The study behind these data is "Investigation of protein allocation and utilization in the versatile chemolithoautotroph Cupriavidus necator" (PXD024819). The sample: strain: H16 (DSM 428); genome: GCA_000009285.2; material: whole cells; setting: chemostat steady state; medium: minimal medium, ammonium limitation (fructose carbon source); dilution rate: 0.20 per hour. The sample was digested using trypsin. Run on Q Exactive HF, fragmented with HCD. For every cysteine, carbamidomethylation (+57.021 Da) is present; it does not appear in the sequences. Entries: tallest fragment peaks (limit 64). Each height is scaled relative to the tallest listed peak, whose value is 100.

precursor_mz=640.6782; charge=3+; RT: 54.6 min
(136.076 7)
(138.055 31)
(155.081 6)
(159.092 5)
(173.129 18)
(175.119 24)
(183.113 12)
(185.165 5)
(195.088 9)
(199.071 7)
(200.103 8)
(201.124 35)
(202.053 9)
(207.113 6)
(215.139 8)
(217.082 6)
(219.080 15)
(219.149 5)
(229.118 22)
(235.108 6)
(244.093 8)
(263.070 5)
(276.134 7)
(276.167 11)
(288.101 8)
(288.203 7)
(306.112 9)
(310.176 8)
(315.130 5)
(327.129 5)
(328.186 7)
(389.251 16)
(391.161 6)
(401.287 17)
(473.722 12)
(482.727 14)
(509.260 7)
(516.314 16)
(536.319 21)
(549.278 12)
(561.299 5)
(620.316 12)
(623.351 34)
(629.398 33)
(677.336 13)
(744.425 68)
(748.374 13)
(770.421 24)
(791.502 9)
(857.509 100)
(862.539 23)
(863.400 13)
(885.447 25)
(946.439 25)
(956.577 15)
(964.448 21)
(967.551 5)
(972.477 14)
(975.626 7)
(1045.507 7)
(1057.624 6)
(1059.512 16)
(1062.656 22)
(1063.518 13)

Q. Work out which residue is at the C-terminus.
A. The residue is arginine (R).

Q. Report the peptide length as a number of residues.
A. The peptide has 19 residues.

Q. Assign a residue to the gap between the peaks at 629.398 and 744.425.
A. The step is 115.027; aspartate (D) has residue mass 115.027 and matches it.

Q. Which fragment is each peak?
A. 155.081 int(GP), 173.129 int(SI-CO), 175.119 y1+, 183.113 int(SI-H2O), 195.088 b2+, 199.071 int(DT-H2O), 200.103 int(AGA), 201.124 int(SI), 217.082 int(DT), 229.118 int(LD), 244.093 int(GAD), 288.203 y2+, 315.130 int(AGAD), 328.186 int(VLD), 401.287 y3+, 473.722 b11-H2O++, 482.727 b11++, 516.314 y4+, 549.278 b6+, 620.316 b7+, 629.398 y5+, 677.336 b8+, 744.425 y6+, 748.374 b9+, 857.509 y7+, 863.400 b10+, 946.439 b11-H2O+, 956.577 y8+, 964.448 b11+, 1045.507 b12-H2O+, 1057.624 y9+, 1063.518 b12+

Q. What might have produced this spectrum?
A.
1) GHGPSIAGADTVLDLDLLR: 0.99

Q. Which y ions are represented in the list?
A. y1, y2, y3, y4, y5, y6, y7, y8 and y9.

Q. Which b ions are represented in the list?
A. b2, b6, b7, b8, b9, b10, b11 and b12.

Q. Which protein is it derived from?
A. DUF1653 domain-containing protein (H16_A0766, Q0KDK8), residues 207 to 225.